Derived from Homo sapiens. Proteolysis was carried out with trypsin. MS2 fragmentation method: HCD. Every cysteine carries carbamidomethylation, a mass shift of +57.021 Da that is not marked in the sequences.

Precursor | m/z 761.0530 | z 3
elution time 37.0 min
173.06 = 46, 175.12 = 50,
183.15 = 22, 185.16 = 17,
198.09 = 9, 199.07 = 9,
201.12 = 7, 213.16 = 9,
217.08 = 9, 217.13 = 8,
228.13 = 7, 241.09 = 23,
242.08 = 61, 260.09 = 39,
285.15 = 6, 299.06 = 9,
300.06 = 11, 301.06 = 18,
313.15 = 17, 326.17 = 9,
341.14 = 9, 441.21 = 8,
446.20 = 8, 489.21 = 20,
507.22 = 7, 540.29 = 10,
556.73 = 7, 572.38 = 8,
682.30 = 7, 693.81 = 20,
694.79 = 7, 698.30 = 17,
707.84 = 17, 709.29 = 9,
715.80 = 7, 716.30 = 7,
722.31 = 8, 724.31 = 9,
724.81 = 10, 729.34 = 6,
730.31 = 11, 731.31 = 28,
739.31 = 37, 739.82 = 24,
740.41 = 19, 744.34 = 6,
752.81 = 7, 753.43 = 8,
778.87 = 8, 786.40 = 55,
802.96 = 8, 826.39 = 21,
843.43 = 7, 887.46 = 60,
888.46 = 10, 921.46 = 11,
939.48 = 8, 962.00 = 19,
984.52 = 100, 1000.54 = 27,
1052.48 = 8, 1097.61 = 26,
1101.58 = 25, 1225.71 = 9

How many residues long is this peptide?
19 residues in total.

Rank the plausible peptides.
[Carbamyl]-ESVPLDDQEKLPFTVVHER (0.99)

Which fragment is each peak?
* 175.12 = y1
* 441.21 = y3
* 540.29 = y4
* 740.41 = y6
* 887.46 = y7
* 984.52 = y8
* 1097.61 = y9
* 1225.71 = y10
* 962.00 = y16 2+
* 173.06 = b1
* 260.09 = b2
* 242.08 = b2-H2O
* 341.14 = b3-H2O
* 201.12 = int(TV)
* 326.17 = int(PLD)
* 698.30 = int(PLDDQE)